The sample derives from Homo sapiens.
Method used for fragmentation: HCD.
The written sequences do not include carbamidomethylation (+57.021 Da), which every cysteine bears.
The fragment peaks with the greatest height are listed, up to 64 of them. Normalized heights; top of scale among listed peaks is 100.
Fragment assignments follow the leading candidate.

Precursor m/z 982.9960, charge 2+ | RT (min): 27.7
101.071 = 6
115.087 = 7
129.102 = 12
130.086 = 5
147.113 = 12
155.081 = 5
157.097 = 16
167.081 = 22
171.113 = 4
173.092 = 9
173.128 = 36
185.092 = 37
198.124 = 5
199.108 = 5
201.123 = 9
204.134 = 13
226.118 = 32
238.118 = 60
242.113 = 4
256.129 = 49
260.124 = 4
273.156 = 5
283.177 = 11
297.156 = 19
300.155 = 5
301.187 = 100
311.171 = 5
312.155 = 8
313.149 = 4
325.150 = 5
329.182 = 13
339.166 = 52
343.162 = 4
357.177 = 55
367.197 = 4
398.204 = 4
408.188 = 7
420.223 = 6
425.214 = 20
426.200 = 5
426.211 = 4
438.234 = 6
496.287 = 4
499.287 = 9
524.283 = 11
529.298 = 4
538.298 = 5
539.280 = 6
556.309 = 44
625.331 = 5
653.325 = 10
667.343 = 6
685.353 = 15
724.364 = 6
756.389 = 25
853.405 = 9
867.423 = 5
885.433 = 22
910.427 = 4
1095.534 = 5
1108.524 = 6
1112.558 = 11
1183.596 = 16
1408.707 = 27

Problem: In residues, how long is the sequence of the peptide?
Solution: It has 20 residues.

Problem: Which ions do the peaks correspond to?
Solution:
y3+ 301.19
PSA-H2O internal 238.12
QVE internal 357.18
QVE-H2O internal 339.17
PSA internal 256.13
y6+ 556.31
PS internal 185.09
a2+ 173.13
PQ internal 226.12
y14+ 1408.71
y8+ 756.39
y9+ 885.43
PS-H2O internal 167.08
PQAQ internal 425.21
PQA internal 297.16
y12+ 1183.60
PS-CO internal 157.10
y7+ 685.35
y2+ 204.13
y1+ 147.11
y1-H2O+ 129.10
PQAQV internal 524.28
y3-H2O+ 283.18
y11+ 1112.56
PQAQVE internal 653.33
b2+ 201.12
AT internal 173.09
y5+ 499.29
b5-H2O+ 438.23
immonium Q 101.07
b6-H2O+ 539.28
y7-H2O+ 667.34
y1-NH3+ 130.09
y9-H2O+ 867.42
PQ-CO internal 198.12
TP internal 199.11
y6-H2O+ 538.30
VEA internal 300.16
GP internal 155.08
y11-NH3+ 1095.53
SAT internal 260.12
SAT-H2O internal 242.11
ATPQ internal 398.20
b4-H2O+ 367.20
TP-CO internal 171.11

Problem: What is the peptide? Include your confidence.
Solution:
#1 SLPSATPQAQVEAEGPTPGK [very high]

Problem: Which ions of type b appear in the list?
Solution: b2.

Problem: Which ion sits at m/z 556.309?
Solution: The m/z 556.309 peak is y6+, meaning the last 6 residues (GPTPGK), charge 1+.